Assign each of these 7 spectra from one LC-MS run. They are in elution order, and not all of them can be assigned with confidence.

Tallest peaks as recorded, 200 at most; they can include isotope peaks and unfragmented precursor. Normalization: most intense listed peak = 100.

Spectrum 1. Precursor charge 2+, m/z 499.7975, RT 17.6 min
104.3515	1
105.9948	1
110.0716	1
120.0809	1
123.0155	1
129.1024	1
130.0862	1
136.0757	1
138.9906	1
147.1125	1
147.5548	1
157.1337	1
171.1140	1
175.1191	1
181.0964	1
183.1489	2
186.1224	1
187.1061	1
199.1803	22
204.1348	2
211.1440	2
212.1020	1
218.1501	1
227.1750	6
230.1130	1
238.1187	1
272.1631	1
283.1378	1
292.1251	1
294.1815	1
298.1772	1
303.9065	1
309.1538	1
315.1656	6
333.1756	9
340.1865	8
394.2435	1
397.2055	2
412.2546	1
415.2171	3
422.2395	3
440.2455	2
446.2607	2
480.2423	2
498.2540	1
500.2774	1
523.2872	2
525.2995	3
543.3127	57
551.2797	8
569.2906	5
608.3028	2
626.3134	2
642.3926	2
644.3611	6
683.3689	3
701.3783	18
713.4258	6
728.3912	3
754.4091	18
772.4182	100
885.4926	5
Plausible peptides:
1) IIAGSLEPAK: 0.90
Elemental formula: C45H79N11O14 | Theoretical neutral mass: 997.5808 Da | Stretches of unproven order: S5-P8
Fragment ions:
y1-H2O 129.1024
y1-NH3 130.0862
y1 147.1125
a2 199.1803
y2 218.1501
b2 227.1750
y3-NH3 298.1772
int. LEP 340.1865
y6 644.3611
y7-H2O 683.3689
y7 701.3783
y8-H2O 754.4091
y8 772.4182
y9 885.4926

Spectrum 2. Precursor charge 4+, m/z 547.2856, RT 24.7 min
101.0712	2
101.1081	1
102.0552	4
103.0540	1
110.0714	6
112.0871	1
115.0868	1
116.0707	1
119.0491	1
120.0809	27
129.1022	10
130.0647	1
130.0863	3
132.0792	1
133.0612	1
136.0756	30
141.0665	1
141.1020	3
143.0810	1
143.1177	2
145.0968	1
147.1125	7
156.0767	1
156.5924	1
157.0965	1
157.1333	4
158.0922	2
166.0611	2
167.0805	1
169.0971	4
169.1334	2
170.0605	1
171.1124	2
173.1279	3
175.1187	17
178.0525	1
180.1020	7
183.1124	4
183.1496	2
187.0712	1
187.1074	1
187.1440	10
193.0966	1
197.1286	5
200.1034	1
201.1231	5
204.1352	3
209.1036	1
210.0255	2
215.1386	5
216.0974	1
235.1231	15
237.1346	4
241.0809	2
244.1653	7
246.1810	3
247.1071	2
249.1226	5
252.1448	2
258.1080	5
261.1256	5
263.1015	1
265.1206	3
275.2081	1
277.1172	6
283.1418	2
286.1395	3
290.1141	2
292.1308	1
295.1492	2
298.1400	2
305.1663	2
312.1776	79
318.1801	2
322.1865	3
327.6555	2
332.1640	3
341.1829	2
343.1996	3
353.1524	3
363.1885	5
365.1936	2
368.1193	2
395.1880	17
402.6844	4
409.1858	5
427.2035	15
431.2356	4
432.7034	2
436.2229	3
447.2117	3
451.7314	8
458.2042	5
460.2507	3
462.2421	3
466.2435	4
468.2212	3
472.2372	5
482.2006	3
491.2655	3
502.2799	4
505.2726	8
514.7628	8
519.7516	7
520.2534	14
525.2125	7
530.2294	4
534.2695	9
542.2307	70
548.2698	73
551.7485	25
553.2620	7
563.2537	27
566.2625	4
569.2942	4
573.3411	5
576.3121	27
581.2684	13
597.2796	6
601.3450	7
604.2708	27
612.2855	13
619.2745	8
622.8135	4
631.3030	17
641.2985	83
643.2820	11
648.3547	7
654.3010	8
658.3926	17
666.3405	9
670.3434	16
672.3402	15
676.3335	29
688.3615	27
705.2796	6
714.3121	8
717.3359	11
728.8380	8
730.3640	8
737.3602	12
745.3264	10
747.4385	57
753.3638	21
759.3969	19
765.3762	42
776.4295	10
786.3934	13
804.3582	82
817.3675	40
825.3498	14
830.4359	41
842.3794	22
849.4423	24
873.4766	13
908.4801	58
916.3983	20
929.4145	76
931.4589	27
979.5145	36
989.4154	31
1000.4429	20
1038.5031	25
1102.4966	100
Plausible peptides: unknown
Seems to contain ions of: LM[Oxidation]QAHGYIGDFEYVDDHR/4 at m/z 546.25, with y1 175.1187, b2 261.1256, y2 312.1776, y3 427.2035, y4 542.2307, b5 597.2796, y5 641.2985, b6 654.3010, y6 804.3582, b7 817.3675, b10 1102.4966

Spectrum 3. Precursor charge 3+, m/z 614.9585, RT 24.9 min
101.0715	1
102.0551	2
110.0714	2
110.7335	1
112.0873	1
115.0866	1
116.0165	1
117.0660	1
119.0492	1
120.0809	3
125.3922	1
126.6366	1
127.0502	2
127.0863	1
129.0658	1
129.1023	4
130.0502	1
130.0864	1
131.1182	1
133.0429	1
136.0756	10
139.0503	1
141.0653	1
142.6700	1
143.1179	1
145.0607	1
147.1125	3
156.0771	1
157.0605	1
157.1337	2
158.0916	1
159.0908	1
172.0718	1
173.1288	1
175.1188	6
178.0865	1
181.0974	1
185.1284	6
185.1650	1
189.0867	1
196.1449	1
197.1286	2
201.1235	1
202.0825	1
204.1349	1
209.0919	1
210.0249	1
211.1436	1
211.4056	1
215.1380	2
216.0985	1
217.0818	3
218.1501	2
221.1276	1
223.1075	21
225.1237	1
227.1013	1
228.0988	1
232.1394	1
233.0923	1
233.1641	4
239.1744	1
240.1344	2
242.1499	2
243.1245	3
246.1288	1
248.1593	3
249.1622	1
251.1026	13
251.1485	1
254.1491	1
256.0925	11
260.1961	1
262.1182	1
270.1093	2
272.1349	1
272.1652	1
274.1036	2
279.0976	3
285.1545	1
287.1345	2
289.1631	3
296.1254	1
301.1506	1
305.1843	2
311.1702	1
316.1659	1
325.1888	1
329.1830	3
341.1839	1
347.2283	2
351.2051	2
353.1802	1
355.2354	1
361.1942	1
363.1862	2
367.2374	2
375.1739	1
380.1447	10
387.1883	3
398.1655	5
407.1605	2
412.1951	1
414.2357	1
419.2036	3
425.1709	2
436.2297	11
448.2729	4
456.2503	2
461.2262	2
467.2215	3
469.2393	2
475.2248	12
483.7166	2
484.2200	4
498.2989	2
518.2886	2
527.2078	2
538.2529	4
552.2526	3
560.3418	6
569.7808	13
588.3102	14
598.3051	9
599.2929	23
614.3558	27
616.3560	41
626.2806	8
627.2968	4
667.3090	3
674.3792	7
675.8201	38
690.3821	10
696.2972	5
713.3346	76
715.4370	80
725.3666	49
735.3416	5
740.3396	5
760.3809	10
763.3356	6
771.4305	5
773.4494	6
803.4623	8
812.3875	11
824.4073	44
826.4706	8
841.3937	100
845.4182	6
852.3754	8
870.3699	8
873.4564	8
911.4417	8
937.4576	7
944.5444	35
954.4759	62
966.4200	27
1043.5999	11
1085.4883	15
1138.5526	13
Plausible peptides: no peptide assigned

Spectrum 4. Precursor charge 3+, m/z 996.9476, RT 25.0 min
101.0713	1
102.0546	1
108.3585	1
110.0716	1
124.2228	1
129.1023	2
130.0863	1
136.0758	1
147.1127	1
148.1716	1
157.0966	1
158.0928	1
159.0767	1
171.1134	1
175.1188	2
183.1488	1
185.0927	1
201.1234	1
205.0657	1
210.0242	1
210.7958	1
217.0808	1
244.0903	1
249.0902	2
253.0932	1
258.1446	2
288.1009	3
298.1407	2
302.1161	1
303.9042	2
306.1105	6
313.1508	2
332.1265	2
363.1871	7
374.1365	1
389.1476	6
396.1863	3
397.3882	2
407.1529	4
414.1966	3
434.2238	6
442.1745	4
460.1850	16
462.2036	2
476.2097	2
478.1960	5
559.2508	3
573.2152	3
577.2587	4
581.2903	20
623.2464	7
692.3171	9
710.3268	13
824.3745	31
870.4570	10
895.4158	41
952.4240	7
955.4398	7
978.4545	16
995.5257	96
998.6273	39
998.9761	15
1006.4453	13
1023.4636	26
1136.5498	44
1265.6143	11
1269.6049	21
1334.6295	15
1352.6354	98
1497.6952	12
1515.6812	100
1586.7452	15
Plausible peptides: no reliable match

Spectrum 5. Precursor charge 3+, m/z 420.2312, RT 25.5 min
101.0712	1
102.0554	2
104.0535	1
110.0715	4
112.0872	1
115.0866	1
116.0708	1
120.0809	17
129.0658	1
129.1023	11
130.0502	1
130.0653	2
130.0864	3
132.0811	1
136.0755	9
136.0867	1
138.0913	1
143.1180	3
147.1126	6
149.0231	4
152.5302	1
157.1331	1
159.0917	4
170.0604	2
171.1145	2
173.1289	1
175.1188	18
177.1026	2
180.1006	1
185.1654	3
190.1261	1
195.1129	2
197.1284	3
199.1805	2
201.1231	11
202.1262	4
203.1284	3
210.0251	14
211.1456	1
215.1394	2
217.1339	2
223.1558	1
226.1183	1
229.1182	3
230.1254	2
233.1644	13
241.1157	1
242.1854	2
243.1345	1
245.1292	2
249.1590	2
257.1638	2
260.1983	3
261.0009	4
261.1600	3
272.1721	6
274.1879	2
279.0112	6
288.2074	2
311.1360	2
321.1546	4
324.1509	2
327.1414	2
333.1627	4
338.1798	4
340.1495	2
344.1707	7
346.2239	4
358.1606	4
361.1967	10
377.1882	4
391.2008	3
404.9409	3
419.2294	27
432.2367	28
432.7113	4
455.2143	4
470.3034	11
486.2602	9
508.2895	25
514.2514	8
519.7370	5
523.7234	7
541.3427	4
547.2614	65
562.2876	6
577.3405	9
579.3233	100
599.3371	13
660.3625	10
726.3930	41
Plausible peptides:
1) LKVEEIDAWR: 0.98
Elemental formula: C57H91N15O17 | Theoretical neutral mass: 1257.6717 Da | Stretches of unproven order: L1-K2, V3-E4
Fragment ions:
immonium E 102.0554
immonium R-NH3 112.0872
immonium W 159.0917
y1 175.1188
b2 242.1854
int. VEE-H2O 340.1495
y2-NH3 344.1707
int. VEE 358.1606
y2 361.1967
y3 432.2367
b4 470.3034
y4 547.2614
b5 599.3371

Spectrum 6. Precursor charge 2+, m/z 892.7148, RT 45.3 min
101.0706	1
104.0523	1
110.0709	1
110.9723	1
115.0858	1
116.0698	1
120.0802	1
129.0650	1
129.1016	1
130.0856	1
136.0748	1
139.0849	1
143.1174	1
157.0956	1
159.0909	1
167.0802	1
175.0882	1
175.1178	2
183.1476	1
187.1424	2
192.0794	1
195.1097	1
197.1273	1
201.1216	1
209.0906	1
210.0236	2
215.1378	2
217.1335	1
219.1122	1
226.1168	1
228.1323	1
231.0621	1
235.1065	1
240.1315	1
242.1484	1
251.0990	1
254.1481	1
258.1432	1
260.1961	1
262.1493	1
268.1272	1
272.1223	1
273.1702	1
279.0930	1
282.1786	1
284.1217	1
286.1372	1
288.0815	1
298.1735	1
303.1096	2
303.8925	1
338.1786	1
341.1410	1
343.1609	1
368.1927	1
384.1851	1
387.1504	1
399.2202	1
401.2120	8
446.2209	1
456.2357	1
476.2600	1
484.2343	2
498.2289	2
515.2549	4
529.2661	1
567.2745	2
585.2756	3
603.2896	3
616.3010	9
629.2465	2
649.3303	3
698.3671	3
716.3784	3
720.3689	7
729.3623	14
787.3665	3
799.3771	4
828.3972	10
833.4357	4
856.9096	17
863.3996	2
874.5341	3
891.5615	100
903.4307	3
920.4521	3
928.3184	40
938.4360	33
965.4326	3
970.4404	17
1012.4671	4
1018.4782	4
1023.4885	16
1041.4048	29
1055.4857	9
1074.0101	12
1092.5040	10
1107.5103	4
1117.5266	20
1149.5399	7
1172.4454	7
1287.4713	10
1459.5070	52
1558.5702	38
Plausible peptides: unidentified

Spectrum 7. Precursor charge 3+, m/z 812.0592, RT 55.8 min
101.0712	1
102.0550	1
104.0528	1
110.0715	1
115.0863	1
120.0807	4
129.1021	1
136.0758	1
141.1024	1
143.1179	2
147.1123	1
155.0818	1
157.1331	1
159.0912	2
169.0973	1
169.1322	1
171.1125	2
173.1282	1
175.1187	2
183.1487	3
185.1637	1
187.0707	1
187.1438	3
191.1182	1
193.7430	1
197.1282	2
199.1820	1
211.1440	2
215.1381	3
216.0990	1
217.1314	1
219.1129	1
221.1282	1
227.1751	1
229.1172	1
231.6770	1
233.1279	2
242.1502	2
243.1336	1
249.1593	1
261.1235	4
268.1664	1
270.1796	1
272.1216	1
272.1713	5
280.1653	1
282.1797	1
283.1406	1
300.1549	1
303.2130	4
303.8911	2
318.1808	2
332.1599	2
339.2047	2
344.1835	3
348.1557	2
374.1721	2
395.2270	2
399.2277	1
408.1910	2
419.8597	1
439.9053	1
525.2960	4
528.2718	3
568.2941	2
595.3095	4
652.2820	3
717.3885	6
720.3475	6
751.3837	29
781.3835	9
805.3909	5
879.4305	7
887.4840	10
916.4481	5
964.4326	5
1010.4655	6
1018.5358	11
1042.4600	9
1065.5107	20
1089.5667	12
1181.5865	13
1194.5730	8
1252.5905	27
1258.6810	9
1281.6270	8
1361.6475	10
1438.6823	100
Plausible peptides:
1) GLFAEAPYFPFEWQPEHVNR: 0.90
Elemental formula: C117H156N28O30 | Theoretical neutral mass: 2433.1542 Da | Stretches of unproven order: G1-L2, A4-F9, P10-F11, E12-Q14, P15-N19
Fragment ions:
immonium Q 101.0712
immonium E 102.0550
immonium H 110.0715
immonium F 120.0807
immonium Y 136.0758
int. AP-CO 141.1024
a2 143.1179
immonium W 159.0912
int. AP 169.0973
b2 171.1125
y1 175.1187
int. FA-CO 191.1182
int. FA 219.1129
int. PY-CO 233.1279
int. PY 261.1235
int. AEA 272.1216
b3 318.1808
int. APY 332.1599
int. FAE 348.1557
int. PFE 374.1721
int. PYF 408.1910
y6 751.3837
y9 1194.5730
y11 1438.6823

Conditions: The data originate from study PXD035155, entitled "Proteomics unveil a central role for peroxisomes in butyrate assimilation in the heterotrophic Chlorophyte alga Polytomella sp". Species of origin: Polytomella sp. SAG 198.80. Sample conditions: strain: SAG 198.80; material: cells; medium: HAP medium with acetate (1 gC/L); time: exponential growth phase. The digest was prepared with trypsin. The mass spectrometer was Q Exactive HF.